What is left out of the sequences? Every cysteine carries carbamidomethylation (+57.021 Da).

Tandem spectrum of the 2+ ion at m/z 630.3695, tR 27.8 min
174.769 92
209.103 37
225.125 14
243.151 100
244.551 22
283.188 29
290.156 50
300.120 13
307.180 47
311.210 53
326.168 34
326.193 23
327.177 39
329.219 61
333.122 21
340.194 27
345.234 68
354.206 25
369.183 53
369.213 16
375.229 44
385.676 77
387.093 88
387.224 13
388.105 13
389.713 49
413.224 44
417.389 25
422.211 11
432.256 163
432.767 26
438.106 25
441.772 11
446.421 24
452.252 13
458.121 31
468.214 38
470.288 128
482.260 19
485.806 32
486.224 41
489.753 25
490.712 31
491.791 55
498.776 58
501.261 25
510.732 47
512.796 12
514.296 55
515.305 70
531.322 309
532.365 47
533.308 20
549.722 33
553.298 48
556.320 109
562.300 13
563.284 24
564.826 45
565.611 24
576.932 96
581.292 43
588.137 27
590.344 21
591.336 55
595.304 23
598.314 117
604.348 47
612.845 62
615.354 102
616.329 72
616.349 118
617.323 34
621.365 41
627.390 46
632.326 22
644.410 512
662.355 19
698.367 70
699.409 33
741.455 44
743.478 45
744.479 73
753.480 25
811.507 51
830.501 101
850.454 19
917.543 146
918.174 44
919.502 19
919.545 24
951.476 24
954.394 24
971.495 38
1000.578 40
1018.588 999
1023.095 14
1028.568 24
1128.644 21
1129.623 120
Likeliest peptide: LQTSSVLVSGLR (prob. 99%)
Modifications: none; Monoisotopic mass: 1258.7245 Da; Precursor mass error: -0.0 ppm; Bond coverage: 7 of 11; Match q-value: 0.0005; Stretches of unproven order: L1-Q2, S9-R12
Matched peaks:
225.125  b2-17
326.168  b3-17
387.224  SSVL internal
432.256  y4
514.296  y5-17
531.322  y5
564.826  y11-18(2+)
598.314  b6-18
616.329  b6
621.365  precursor-18(2+)
627.390  y6-17
644.410  y6
743.478  y7
830.501  y8
917.543  y9
1000.578  y10-18
1018.588  y10
1128.644  y11-18
1129.623  y11-17

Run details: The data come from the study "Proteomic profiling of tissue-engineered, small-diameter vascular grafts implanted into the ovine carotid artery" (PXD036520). The sample was prepared from Ovis aries. The digesting enzyme was trypsin. Recorded on timsTOF Pro.